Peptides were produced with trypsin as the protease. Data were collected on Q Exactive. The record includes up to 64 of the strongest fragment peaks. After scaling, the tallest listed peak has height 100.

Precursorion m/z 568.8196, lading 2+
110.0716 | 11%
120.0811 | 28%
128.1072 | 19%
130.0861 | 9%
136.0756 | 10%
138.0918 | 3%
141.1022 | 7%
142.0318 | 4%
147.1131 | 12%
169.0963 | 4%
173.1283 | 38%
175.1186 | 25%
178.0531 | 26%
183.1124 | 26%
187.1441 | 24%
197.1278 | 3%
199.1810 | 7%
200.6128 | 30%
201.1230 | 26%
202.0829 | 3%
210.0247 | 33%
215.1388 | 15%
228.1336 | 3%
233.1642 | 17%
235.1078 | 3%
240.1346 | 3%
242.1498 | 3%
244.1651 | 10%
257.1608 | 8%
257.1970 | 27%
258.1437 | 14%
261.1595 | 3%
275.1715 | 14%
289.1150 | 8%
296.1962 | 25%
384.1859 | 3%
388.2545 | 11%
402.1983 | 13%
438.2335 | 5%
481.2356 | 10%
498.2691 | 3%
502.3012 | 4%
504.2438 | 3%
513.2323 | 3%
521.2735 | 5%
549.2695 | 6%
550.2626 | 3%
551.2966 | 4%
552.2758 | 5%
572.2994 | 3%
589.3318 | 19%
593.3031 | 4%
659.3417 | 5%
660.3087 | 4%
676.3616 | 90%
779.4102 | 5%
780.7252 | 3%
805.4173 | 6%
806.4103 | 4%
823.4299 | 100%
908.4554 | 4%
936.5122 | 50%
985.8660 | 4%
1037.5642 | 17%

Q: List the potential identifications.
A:
1. VTLFSSNLQK - 0.99

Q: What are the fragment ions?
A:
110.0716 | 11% none
120.0811 | 28% imm. F
128.1072 | 19% none
130.0861 | 9% y1-NH3
136.0756 | 10% none
138.0918 | 3% none
141.1022 | 7% none
142.0318 | 4% none
147.1131 | 12% y1
169.0963 | 4% none
173.1283 | 38% a2
175.1186 | 25% none
178.0531 | 26% none
183.1124 | 26% b2-H2O
187.1441 | 24% TL-CO internal
197.1278 | 3% TL-H2O internal
199.1810 | 7% none
200.6128 | 30% none
201.1230 | 26% b2
202.0829 | 3% SN internal
210.0247 | 33% none
215.1388 | 15% TL internal
228.1336 | 3% NL internal
233.1642 | 17% LF-CO internal
235.1078 | 3% FS internal
240.1346 | 3% none
242.1498 | 3% LQ internal
244.1651 | 10% none
257.1608 | 8% y2-H2O
257.1970 | 27% none
258.1437 | 14% y2-NH3
261.1595 | 3% LF internal
275.1715 | 14% y2
289.1150 | 8% SSN internal
296.1962 | 25% b3-H2O
384.1859 | 3% none
388.2545 | 11% y3
402.1983 | 13% SSNL internal
438.2335 | 5% none
481.2356 | 10% none
498.2691 | 3% none
502.3012 | 4% y4
504.2438 | 3% none
513.2323 | 3% none
521.2735 | 5% none
549.2695 | 6% none
550.2626 | 3% none
551.2966 | 4% none
552.2758 | 5% none
572.2994 | 3% y5-NH3
589.3318 | 19% y5
593.3031 | 4% none
659.3417 | 5% y6-NH3
660.3087 | 4% none
676.3616 | 90% y6
779.4102 | 5% none
780.7252 | 3% none
805.4173 | 6% y7-H2O
806.4103 | 4% y7-NH3
823.4299 | 100% y7
908.4554 | 4% none
936.5122 | 50% y8
985.8660 | 4% none
1037.5642 | 17% y9

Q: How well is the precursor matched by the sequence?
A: m/z (calc) = 568.8191; error = +0.8 ppm.